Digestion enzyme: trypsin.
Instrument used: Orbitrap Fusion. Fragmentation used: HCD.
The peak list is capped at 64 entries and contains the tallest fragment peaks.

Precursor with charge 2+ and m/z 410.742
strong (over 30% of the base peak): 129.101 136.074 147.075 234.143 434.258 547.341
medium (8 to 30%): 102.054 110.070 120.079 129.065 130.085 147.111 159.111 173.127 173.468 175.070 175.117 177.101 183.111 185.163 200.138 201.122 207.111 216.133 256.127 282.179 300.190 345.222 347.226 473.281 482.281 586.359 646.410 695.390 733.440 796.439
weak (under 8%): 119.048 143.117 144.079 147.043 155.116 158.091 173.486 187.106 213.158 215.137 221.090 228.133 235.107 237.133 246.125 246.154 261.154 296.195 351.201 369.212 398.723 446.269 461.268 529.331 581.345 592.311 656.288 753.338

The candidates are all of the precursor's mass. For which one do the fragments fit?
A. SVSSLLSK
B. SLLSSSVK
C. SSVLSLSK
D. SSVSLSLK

SSVLSLSK, choice C. Matching b and y ions: 6 for A, 3 for B, 8 for C and 6 for D.

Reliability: very high
Fragment ions:
ion	m/z
y1-H2O	129.101
y1-NH3	130.085
a2	147.075
y1	147.111
b2	175.070
y2-H2O	216.133
y2	234.143
b3-H2O	256.127
internal SVL-H2O	282.179
internal SVL	300.190
y3	347.226
b4-H2O	369.212
y4	434.258
y5-H2O	529.331
y5	547.341
y6	646.410
y7	733.440
Probable second peptide in the scan: YGVITNVHVAR/3 at m/z 410.23, with y1 175.117, b2 221.090, y2 246.154, y3 345.222, y4 482.281, y5 581.345, y6 695.390, y7 796.439